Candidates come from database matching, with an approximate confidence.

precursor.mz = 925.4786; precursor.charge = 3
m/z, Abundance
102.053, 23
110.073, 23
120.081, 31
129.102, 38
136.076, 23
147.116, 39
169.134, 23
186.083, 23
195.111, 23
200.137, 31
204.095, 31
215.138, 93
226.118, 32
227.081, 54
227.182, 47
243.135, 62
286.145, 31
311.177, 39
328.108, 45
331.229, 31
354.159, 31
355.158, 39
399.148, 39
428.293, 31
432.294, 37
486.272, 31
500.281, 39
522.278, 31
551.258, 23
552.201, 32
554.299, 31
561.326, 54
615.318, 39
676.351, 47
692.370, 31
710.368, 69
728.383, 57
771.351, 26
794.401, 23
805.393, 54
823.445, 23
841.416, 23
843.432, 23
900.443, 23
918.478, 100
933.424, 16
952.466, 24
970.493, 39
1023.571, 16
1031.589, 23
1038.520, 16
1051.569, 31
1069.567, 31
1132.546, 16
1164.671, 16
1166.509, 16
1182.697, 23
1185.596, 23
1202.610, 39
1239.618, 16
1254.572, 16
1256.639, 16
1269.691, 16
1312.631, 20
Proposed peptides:
1) EIEDKILEVLSSSEGNILEDETAIK | very high
Calculated monoisotopic mass: 2773.4121 Da
Intensity explained: 41%
Cleavages seen: 12 of 24
Neutral mass: 2773.414 Da
Residues whose order the peaks leave open: E1-I2, E3-I6, L7-E8, L10-S11, S12-E14, G15-I17, E21-T22, A23-I24
Annotated peaks:
918.478: y8
215.138: a2
710.368: b6-H2O
243.135: b2
728.383: b6
561.326: y5
805.393: y7
676.351: y6
147.116: y1
970.493: b8
1202.610: y11
129.102: y1-H2O
331.229: y3
1051.569: b9-H2O
1069.567: b9
823.445: b7-H2O
1185.596: y11-NH3
1164.671: b10-H2O
1269.691: b11

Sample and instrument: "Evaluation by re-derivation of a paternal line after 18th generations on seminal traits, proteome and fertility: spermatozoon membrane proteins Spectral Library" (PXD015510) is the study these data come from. Sample organism: Oryctolagus cuniculus cuniculus. Experimental condition: strain: paternal line R; material: spermatozoa. Digestion: trypsin. Run on TripleTOF 5600.